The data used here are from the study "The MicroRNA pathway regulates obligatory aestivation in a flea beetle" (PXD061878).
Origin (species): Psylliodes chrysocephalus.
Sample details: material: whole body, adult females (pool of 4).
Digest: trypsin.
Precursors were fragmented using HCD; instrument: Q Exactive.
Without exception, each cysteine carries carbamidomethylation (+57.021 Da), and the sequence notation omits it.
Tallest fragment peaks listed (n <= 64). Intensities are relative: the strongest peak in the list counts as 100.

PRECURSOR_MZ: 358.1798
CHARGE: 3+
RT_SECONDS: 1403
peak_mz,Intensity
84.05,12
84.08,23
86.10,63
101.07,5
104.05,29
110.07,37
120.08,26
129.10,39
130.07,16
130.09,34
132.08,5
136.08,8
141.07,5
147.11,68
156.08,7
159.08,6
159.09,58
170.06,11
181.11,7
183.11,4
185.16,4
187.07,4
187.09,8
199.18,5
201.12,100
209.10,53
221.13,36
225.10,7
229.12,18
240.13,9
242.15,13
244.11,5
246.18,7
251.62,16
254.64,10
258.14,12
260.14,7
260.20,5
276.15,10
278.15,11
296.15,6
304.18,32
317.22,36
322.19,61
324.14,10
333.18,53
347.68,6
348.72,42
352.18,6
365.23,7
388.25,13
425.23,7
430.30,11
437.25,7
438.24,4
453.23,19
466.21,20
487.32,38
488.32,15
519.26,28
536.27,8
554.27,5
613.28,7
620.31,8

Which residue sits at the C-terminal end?
Lysine, symbol K.

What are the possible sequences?
HALMTWGEK (very high)

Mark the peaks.
  84.05 imm(E-H2O)
  84.08 imm(K-NH3)
  86.10 imm(L/I)
  104.05 imm(M)
  110.07 imm(H)
  129.10 y1-H2O
  130.09 y1-NH3
  147.11 y1
  159.08 int. GE-CO
  159.09 imm(W)
  181.11 a2
  187.07 int. GE
  209.10 b2
  244.11 int. WG
  251.62 y4-NH3++
  258.14 y2-H2O
  276.15 y2
  304.18 b3-H2O
  322.19 b3
  333.18 y3
  352.18 prec-H2O+++
  425.23 a4
  453.23 b4
  519.26 y4
  536.27 b5-H2O
  620.31 y5

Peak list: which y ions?
y1, y2, y3, y4 and y5.

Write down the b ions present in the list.
b2, b3 and b4.

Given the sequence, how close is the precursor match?
The mass error is +0.4 ppm, as the calculated m/z is 358.1797.